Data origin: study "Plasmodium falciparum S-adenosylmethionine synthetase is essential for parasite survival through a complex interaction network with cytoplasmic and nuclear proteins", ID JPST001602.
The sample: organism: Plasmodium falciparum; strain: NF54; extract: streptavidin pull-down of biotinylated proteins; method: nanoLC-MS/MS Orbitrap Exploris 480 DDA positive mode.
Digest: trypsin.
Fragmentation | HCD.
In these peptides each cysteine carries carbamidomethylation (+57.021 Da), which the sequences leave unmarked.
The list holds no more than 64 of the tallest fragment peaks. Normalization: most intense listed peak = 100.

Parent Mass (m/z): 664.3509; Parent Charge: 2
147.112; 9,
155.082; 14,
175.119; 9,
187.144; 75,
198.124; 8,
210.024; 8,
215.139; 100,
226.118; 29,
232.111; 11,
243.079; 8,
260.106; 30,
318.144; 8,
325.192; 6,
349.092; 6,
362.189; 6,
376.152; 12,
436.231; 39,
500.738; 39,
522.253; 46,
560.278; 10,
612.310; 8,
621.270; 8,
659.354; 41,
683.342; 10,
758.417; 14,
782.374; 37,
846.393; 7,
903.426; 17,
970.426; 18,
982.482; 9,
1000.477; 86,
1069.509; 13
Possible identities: {"TLIPGYASYTNK": "99%"}
Modifications: none
Intensity explained: 52%
Cleavages seen: 7 of 11
Residues whose order the peaks leave open: T1-L2, S8-N11
Matched peaks: 147.112 y1; 155.082 internal-PG; 187.144 a2; 215.139 b2; 318.144 internal-PGY; 500.738 y9++; 612.310 y5; 683.342 y6; 846.393 y7; 903.426 y8; 982.482 y9-H2O; 1000.477 y9